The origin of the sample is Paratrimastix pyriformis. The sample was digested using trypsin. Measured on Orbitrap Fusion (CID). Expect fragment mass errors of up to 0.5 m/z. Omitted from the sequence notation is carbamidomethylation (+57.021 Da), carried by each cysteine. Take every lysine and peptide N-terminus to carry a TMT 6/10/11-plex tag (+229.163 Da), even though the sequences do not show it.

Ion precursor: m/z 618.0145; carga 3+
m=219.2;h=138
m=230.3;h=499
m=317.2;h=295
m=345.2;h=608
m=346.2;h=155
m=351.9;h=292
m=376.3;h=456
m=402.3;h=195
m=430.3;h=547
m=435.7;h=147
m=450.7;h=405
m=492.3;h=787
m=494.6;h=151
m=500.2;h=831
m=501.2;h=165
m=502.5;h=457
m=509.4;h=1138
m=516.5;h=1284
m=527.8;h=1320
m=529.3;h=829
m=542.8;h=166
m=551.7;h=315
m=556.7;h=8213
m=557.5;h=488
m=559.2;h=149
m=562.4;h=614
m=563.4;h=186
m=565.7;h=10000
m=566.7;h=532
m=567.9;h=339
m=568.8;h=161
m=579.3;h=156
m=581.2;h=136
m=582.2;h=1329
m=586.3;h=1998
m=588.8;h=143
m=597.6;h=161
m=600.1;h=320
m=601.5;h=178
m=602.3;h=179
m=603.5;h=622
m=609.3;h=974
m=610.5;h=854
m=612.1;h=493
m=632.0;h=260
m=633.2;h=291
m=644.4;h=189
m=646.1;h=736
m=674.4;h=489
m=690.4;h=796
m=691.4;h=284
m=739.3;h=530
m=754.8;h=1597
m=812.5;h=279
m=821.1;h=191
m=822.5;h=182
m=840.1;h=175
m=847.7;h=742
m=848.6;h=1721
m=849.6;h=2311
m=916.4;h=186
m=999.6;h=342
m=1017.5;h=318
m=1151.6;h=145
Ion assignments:
mz,ion
376.3,y1
562.4,y3
633.2,y4
690.4,y5
754.8,y10++
345.2,b1
351.9,b2++
516.5,b5++
582.2,b6++
646.1,b8++
563.4,y3 isotope
691.4,y5 isotope
Rank 1: N[+0.9840]KPTMMGAGEK
Certainty: 0.95
Chemical formula: C71[13C]12H141N16[15N]3O23S2 | Mass error: +0.8 ppm | Intensity explained: 17% | Protein match: Actin 2 (PAPYR_5869, A0ABQ8UGT6) | Protein positions: 127-137 | Protein's organism: Paratrimastix pyriformis | Neutral mass: 1851.022 Da